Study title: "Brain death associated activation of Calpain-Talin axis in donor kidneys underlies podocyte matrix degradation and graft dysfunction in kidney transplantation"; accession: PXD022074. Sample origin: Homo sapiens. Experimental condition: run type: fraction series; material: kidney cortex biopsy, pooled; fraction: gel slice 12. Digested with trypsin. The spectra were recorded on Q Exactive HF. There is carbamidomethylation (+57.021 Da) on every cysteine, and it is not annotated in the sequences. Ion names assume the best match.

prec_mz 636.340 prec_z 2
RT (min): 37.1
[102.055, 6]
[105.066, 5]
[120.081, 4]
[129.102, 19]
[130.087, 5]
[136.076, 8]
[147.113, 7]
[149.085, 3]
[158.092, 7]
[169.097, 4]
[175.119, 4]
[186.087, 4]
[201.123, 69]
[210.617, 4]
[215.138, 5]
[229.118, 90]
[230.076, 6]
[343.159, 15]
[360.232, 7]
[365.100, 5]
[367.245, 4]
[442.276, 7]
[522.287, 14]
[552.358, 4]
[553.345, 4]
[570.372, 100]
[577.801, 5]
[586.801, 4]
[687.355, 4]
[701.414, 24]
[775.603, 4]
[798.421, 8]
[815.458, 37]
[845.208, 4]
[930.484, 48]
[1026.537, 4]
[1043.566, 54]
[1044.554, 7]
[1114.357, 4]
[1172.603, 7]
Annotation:
mz,ion
147.113,y1
360.232,y3
570.372,y5
701.414,y6
815.458,y7
930.484,y8
1043.566,y9
522.287,y9^2
1172.603,y10
586.801,y10^2
229.118,b2
129.102,y1-18
130.087,y1-17
553.345,y5-17
798.421,y7-17
1026.537,y9-17
577.801,y10-18^2
201.123,a2
230.076,DN internal
343.159,LDN internal
367.245,PLR internal
102.055,imm(E)
Proposed peptide: VELDNMPLRGK (0.99)
Modifications: none | Elemental formula: C54H94N16O17S | Matched intensity: 86% | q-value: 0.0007 | Protein: Non-POU domain-containing octamer-binding protein (NONO, Q15233) | Position in protein: 127-137 | Order not shown by the fragments: P7-L8, R9-G10